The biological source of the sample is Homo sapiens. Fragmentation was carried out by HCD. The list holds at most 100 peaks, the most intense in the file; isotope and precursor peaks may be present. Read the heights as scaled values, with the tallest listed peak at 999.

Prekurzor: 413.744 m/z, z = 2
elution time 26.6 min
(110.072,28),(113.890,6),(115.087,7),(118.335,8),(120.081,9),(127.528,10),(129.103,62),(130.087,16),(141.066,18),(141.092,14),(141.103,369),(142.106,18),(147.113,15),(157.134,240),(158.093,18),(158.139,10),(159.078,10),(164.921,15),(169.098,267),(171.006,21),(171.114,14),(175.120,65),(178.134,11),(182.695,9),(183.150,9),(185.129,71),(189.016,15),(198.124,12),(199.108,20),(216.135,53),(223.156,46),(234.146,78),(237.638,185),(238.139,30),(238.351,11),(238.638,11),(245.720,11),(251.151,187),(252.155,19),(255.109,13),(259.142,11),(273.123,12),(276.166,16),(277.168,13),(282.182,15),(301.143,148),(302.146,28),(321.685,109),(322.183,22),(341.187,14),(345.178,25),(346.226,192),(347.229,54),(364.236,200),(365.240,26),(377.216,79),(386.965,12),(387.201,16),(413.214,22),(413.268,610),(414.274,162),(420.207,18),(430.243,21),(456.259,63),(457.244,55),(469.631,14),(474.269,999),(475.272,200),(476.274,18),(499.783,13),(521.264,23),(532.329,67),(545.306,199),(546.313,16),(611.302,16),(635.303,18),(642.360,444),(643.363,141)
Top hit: ALPAPTTR
Match confidence: very strong
Lower-ranked matches: none
Mods: none
Chemical formula: C36H63N11O11
Share of listed intensity explained: 60%
Bond coverage: 6 of 7
Residues the ladder does not order: A1-L2
Peak identities: 175.120 (y(1)), 276.166 (y(2)), 377.216 (y(3)), 474.269 (y(4)), 237.638 (y(4) 2+), 545.306 (y(5)), 642.360 (y(6)), 321.685 (y(6) 2+), 185.129 (b(2)), 282.182 (b(3)), 158.093 (y(1)-NH3), 259.142 (y(2)-NH3), 456.259 (y(4)-H2O), 457.244 (y(4)-NH3), 157.134 (a(2)), 141.103 (int. PA-CO), 169.098 (int. PA), 171.114 (int. PT-CO), 199.108 (int. PT), 142.106 (int. PA-CO 13C), 158.139 (a(2) 13C), 238.139 (y(4) 2+ 13C), 322.183 (y(6) 2+ 13C), 475.272 (y(4) 13C), 476.274 (y(4) 13C2), 546.313 (y(5) 13C), 643.363 (y(6) 13C)